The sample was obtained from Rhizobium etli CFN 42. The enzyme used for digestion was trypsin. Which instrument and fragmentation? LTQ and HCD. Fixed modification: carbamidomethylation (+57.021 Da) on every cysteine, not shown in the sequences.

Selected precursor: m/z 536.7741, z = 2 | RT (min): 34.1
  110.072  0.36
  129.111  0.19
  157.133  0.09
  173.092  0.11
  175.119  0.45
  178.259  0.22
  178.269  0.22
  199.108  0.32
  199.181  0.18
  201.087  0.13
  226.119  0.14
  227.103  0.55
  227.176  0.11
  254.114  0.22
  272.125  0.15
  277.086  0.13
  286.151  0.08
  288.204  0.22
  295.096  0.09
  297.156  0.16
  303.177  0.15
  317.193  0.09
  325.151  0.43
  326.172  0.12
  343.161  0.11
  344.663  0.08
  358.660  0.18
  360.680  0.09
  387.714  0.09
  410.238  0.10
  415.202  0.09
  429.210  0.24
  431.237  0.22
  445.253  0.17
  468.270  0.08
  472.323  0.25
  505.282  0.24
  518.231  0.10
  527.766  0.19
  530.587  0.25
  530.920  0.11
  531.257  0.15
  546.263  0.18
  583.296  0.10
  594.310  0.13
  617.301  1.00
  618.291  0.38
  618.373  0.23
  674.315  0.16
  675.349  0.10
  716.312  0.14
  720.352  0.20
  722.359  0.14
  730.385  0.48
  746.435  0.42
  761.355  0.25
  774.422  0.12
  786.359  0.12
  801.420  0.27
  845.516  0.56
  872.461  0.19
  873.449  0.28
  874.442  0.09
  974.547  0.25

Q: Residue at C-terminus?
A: Arginine (R)

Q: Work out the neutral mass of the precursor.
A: 1071.534 Da; that is (m/z − 1.00728) times 2.

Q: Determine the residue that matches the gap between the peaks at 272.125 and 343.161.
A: Here the gap is 71.036, a match for alanine (A) with its residue mass of 71.037.

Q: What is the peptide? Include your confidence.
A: Q[Deamidated]AAAIADQQR
Confidence: secure

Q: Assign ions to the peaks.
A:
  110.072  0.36 none
  129.111  0.19 none
  157.133  0.09 none
  173.092  0.11 a2
  175.119  0.45 y1
  178.259  0.22 none
  178.269  0.22 none
  199.108  0.32 none
  199.181  0.18 none
  201.087  0.13 b2
  226.119  0.14 none
  227.103  0.55 none
  227.176  0.11 none
  254.114  0.22 b3-H2O
  272.125  0.15 b3
  277.086  0.13 none
  286.151  0.08 y2-NH3
  288.204  0.22 none
  295.096  0.09 none
  297.156  0.16 none
  303.177  0.15 y2
  317.193  0.09 none
  325.151  0.43 b4-H2O
  326.172  0.12 none
  343.161  0.11 b4
  344.663  0.08 none
  358.660  0.18 none
  360.680  0.09 none
  387.714  0.09 none
  410.238  0.10 none
  415.202  0.09 none
  429.210  0.24 none
  431.237  0.22 y3
  445.253  0.17 none
  468.270  0.08 none
  472.323  0.25 none
  505.282  0.24 none
  518.231  0.10 none
  527.766  0.19 prec-H2O++
  530.587  0.25 none
  530.920  0.11 none
  531.257  0.15 none
  546.263  0.18 y4
  583.296  0.10 none
  594.310  0.13 none
  617.301  1.00 y5
  618.291  0.38 none
  618.373  0.23 none
  674.315  0.16 none
  675.349  0.10 none
  716.312  0.14 none
  720.352  0.20 none
  722.359  0.14 none
  730.385  0.48 y6
  746.435  0.42 none
  761.355  0.25 none
  774.422  0.12 none
  786.359  0.12 none
  801.420  0.27 y7
  845.516  0.56 none
  872.461  0.19 y8
  873.449  0.28 none
  874.442  0.09 none
  974.547  0.25 none

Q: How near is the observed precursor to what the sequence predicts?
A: Theoretical m/z = 536.7727, thus error = +2.6 ppm.

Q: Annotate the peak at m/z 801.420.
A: The annotation at m/z 801.420 is y7, which stands for the last 7 residues (AIADQQR), charge 1+.

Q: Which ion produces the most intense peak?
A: m/z: 617.301 | Ion: y5 | Description: the last 5 residues (ADQQR), charge 1+

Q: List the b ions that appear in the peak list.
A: b2, b3 and b4.